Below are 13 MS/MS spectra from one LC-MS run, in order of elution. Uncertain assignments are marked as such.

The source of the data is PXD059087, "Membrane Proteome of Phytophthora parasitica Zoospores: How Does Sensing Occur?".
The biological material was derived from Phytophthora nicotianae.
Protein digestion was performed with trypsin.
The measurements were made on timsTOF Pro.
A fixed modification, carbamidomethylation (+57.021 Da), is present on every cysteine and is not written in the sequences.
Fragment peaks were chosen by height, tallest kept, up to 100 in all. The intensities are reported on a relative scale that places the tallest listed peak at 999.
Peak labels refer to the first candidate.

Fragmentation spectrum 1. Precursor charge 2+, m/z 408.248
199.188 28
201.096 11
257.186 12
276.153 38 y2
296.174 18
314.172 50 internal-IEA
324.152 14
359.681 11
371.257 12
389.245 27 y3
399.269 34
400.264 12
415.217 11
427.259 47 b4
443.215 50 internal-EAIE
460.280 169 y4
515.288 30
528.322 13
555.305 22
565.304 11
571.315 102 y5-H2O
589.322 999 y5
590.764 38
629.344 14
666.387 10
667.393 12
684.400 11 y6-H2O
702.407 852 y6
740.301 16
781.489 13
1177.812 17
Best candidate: IIEAIEK (98%)

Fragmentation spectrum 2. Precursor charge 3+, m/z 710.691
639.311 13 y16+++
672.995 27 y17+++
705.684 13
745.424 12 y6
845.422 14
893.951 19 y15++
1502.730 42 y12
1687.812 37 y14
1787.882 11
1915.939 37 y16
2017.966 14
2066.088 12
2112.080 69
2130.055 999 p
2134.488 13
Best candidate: LTEVNAHTEM[+15.9949]DKVTEQIR (90%)

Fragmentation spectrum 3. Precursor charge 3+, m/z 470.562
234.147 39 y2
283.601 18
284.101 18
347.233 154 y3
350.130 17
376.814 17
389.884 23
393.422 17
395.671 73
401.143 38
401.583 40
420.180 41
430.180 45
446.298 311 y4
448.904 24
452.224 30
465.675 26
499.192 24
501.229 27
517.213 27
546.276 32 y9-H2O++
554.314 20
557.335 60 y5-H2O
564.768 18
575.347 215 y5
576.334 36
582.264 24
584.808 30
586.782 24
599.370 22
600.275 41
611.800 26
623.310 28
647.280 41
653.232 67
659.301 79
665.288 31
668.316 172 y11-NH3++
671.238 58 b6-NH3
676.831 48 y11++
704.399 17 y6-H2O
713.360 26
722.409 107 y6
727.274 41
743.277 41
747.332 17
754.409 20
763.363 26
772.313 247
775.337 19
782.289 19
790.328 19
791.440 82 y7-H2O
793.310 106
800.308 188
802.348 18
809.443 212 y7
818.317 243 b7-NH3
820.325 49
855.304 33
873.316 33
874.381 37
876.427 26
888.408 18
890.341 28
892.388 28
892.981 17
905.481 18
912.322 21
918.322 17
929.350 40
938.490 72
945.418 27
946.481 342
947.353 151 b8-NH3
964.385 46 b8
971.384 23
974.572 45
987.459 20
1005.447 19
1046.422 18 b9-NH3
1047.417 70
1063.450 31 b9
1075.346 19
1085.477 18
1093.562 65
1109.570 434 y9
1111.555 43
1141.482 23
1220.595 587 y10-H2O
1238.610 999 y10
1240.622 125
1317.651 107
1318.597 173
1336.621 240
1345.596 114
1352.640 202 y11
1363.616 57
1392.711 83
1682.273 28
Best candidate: GNEYHSFEVISK (99%)

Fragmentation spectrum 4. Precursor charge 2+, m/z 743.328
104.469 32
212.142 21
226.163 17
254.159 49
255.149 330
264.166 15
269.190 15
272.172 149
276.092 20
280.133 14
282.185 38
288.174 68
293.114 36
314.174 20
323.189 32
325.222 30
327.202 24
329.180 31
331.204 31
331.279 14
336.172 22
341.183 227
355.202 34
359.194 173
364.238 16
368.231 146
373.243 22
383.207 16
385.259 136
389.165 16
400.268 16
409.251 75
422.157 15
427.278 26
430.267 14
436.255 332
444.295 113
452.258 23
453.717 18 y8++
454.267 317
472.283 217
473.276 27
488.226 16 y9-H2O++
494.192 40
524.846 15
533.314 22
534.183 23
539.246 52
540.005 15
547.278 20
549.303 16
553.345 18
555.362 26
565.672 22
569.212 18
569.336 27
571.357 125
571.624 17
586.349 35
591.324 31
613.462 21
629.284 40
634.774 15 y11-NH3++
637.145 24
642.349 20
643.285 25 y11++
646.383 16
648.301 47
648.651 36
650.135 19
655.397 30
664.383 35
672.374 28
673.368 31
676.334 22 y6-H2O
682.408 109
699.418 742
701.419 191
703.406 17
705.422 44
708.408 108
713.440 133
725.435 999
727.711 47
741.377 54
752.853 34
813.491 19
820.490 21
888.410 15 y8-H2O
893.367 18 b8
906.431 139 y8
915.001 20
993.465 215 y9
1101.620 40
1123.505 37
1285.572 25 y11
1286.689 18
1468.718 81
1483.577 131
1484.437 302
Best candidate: AEYESPDTTDVMK (90%)

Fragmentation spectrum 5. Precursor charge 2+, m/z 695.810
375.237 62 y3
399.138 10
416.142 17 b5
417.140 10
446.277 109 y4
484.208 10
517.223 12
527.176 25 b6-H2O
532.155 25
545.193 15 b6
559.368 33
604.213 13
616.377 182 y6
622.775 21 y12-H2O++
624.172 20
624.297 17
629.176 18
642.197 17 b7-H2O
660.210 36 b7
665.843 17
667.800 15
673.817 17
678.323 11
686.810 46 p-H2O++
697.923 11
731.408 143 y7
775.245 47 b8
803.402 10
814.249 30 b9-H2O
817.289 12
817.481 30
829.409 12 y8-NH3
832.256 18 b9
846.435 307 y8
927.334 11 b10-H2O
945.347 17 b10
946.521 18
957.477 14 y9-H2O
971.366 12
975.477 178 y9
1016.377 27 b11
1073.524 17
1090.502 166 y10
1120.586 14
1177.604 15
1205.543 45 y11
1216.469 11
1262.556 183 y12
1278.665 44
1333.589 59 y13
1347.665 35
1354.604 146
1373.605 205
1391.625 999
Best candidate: GAGDDEDDGLASLR (99%)

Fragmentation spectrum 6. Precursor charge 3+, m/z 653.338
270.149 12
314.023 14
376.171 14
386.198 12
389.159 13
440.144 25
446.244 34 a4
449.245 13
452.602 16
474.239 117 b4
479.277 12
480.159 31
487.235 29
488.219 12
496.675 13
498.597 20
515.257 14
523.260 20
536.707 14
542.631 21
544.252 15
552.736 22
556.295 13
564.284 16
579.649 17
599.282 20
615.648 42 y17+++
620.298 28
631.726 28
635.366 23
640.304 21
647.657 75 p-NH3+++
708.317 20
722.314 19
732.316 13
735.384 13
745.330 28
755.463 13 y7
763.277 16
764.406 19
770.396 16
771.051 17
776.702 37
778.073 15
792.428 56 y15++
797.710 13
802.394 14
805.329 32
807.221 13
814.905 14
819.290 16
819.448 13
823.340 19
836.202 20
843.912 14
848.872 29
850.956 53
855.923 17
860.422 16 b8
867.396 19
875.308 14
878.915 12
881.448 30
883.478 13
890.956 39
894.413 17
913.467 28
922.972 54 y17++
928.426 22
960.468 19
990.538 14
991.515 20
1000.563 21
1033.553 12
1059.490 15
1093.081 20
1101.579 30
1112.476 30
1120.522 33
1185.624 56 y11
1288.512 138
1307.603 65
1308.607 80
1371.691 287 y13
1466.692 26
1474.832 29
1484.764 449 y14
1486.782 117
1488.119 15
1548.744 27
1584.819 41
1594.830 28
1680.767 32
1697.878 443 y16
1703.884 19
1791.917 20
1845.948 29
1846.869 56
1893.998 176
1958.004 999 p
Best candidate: IM[+15.9949]NVIGESVDERGPINAK (90%)

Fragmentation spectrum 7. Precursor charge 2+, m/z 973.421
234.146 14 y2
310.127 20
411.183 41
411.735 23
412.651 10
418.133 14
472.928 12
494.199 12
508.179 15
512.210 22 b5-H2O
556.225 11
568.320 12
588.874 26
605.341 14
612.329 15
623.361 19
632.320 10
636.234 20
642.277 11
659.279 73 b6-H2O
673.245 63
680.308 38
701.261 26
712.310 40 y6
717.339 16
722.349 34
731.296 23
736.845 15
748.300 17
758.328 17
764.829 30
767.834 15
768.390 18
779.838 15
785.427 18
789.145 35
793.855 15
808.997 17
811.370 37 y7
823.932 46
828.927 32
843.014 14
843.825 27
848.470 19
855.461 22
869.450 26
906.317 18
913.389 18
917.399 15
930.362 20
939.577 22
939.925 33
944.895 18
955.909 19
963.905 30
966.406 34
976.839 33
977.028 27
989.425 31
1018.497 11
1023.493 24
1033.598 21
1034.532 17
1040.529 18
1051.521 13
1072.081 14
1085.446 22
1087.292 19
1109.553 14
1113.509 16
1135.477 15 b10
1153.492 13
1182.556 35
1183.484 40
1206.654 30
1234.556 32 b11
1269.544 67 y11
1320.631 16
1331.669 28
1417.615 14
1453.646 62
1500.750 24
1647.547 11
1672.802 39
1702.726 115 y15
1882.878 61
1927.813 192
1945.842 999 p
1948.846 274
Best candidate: NENATFSNQEVEMAM[+15.9949]SK (45%); alternatively NENATFSNQEVEM[+15.9949]AMSK (45%)
Localization is not certain.

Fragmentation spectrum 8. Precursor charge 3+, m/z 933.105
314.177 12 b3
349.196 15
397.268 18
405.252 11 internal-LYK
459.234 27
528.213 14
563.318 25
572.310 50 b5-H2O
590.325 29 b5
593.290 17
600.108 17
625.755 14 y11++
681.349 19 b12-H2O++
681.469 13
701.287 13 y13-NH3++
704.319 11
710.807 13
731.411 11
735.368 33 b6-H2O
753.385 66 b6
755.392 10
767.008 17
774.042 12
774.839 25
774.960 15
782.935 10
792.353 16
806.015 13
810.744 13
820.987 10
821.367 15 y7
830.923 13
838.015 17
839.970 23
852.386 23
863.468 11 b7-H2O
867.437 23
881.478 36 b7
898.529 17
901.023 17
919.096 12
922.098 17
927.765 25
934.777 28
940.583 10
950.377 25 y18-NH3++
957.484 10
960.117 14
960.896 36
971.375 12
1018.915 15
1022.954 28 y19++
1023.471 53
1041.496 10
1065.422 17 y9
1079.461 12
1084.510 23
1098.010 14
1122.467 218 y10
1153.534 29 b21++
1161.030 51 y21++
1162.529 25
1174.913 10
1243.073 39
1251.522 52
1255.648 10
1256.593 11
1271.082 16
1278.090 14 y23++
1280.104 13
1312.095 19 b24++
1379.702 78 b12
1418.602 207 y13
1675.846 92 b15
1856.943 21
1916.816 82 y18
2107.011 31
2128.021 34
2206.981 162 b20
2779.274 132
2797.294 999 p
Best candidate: ELAYLYKPGTNEPAQGDEETVSDDR (99%)

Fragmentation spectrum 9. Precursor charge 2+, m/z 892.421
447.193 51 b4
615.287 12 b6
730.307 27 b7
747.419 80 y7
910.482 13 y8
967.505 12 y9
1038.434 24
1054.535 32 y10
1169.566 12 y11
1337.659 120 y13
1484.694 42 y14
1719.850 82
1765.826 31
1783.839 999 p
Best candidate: LGEM[+15.9949]PADSGYPAYLGAR (90%)

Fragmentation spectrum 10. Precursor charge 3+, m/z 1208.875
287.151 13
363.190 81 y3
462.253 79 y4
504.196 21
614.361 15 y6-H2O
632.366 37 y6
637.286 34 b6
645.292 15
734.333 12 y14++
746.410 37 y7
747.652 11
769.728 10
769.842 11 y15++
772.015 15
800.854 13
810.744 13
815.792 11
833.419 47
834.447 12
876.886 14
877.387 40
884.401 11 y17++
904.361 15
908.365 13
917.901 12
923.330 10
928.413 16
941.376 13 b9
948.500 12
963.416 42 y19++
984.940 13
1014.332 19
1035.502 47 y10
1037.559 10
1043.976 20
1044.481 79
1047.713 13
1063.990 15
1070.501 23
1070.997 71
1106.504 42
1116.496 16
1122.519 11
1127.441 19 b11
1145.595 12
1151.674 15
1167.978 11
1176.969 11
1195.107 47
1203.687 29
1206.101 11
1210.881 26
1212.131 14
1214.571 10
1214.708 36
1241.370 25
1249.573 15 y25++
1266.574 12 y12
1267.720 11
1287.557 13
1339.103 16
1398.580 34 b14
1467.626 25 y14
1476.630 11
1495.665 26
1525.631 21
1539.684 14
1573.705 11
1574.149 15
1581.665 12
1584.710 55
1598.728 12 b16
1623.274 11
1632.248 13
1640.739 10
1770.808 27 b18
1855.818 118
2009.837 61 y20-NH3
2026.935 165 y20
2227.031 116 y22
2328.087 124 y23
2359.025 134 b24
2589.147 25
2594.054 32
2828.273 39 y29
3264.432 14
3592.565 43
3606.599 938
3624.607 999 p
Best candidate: TYTDGVCGSGEAVTTVTASQTANSCASDSNGIVDTK (99%)

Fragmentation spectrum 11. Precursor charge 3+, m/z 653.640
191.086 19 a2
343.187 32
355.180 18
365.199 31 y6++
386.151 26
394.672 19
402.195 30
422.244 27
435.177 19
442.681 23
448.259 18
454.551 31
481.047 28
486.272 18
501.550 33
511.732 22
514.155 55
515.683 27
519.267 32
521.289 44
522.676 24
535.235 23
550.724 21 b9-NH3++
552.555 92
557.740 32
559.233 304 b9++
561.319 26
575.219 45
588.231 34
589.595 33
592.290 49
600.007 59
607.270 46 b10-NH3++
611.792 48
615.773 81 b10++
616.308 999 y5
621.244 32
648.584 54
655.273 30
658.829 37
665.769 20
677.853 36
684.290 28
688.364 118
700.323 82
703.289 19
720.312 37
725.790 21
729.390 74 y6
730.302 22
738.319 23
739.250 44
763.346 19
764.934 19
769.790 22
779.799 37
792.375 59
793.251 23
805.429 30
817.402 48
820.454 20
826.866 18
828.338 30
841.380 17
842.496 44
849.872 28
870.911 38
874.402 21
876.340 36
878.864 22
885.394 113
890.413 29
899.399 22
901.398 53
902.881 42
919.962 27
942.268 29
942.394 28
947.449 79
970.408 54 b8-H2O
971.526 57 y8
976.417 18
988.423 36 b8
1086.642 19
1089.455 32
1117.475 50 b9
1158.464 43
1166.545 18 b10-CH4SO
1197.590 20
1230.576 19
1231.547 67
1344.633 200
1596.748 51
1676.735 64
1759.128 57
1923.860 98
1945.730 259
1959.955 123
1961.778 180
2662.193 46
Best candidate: M[+15.9949]AEFHNELELLPEQSR (60%)
Looks chimeric with: HWEDIGFQGSDPSTDLR [z=3] - y6 688.364, b6 738.319, b7 885.394, y9 947.449

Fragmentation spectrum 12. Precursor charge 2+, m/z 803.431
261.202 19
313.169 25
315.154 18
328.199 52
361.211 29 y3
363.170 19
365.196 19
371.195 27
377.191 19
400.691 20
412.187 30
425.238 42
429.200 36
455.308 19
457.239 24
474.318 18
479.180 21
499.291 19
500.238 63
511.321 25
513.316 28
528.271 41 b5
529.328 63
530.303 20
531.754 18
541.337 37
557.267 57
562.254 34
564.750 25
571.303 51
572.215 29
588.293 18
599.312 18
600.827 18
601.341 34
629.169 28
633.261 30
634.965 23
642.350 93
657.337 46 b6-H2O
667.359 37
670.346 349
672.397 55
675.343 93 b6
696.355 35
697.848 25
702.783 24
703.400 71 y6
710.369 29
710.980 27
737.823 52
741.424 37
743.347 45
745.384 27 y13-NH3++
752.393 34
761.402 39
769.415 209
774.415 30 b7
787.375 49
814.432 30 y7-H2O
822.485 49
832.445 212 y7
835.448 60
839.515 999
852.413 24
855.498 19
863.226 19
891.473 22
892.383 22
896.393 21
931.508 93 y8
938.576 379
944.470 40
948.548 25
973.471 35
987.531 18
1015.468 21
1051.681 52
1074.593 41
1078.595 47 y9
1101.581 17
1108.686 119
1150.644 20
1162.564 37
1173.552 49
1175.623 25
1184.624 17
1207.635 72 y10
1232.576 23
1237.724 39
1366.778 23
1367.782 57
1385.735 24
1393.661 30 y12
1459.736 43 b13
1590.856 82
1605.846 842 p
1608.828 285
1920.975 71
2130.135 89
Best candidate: VLDAEFVETQIVDK (90%)

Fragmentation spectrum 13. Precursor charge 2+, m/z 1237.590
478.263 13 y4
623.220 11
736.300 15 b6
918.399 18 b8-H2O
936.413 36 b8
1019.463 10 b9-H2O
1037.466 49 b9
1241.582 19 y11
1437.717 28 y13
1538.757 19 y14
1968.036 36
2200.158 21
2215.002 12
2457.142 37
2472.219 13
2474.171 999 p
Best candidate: IFDAECSITPVGNYDLNSPSFK (60%)